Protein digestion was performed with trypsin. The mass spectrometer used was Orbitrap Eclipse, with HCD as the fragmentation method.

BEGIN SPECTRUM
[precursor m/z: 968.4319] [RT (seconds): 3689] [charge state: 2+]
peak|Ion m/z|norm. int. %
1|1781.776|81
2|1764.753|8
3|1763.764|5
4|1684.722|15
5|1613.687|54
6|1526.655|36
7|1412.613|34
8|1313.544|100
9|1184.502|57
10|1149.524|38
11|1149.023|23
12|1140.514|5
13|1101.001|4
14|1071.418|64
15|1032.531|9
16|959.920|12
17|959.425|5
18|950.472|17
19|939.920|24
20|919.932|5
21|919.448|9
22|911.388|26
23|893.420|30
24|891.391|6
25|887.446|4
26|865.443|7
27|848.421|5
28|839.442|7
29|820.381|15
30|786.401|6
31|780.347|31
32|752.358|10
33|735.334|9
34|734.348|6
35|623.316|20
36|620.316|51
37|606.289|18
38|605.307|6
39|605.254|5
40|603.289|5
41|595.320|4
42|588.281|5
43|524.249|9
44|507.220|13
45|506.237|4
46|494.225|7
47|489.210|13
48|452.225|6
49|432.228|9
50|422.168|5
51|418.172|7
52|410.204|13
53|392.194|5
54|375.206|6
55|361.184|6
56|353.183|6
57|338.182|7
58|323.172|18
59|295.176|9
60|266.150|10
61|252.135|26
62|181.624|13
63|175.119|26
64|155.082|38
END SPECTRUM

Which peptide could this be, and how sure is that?
GPPASNVELC[+57.0215]MC[+57.0215]PANYR [99%]

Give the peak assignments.
175.119 = y1 +R; 338.182 = y2 +Y; 452.225 = y3 +N; 620.316 = y5 +PA; 780.347 = y6 +C[+57.0215]; 911.388 = y7 +M; 1071.418 = y8 +C[+57.0215]; 1184.502 = y9 +L; 1313.544 = y10 +E; 1412.613 = y11 +V; 1526.655 = y12 +N; 1613.687 = y13 +S; 1684.722 = y14 +A; 1781.776 = y15 +P; 891.391 = y15++; 939.920 = y16++ +P; 155.082 = b2 +GP; 252.135 = b3 +P; 323.172 = b4 +A; 410.204 = b5 +S; 524.249 = b6 +N; 623.316 = b7 +V; 752.358 = b8 +E; 865.443 = b9 +L; 603.289 = y5-NH3; 1763.764 = y15-H2O; 1764.753 = y15-NH3; 392.194 = b5-H2O; 506.237 = b6-H2O; 507.220 = b6-NH3; 605.307 = b7-H2O; 606.289 = b7-NH3; 734.348 = b8-H2O; 735.334 = b8-NH3; 848.421 = b9-NH3; 295.176 = a4; 595.320 = a7; 959.425 = precursor-H2O++; 959.920 = precursor-NH3++; 266.150 = internal PPA; 353.183 = internal PPAS

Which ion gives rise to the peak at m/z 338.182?
The peak at m/z 338.182 comes from y2, that is, the last 2 residues (YR), charge 1+.

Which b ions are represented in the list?
b2, b3, b4, b5, b6, b7, b8 and b9.